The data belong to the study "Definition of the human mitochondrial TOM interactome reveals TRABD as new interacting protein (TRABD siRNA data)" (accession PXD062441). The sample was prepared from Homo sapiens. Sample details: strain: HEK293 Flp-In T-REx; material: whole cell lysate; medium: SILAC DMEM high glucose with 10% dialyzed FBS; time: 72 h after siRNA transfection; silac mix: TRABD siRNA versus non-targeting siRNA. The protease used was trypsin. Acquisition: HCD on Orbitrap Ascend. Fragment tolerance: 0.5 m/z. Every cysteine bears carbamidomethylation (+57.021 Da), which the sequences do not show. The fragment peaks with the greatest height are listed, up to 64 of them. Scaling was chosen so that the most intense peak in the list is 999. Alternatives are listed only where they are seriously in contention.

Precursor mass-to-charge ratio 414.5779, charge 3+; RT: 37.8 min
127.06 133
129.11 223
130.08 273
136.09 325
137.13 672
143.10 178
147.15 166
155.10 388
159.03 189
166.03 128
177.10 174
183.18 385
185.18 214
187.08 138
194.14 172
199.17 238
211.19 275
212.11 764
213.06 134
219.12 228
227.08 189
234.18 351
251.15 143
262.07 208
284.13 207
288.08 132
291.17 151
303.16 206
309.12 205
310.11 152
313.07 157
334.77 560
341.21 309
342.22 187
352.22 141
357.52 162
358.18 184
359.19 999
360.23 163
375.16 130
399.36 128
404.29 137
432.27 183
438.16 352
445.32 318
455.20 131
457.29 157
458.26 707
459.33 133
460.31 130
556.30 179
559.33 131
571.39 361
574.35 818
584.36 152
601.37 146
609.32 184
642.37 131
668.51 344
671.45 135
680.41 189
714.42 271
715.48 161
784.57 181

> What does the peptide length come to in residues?
A total of 12 residues.

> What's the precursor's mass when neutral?
Computed: 1240.712 Da. Method: (m/z − 1.00728) × 3.

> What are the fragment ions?
- 155.10: y1+ +K[Label:13C(6)15N(2)]
- 212.11: y2+ +G
- 359.19: y3+ +F
- 458.26: y4+ +V
- 571.39: y5+ +L
- 668.51: y6+ +P
- 334.77: y6++
- 399.36: y7++ +E
- 234.18: b2+ +K[Label:13C(6)15N(2)]P
- 291.17: b3+ +G
- 445.32: b5+ +PG
- 574.35: b6+ +E
- 671.45: b7+ +P
- 137.13: y1-H2O+
- 194.14: y2-H2O+
- 341.21: y3-H2O+
- 556.30: b6-H2O+
- 360.23: y3+ iso1
- 459.33: y4+ iso1

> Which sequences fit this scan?
K[Label:13C(6)15N(2)]PGPGEPLVFGK[Label:13C(6)15N(2)]
Chance of being right: 0.99

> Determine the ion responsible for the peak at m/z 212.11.
The ion at m/z 212.11 is y2+, corresponding to the last 2 residues (GK), charge 1+.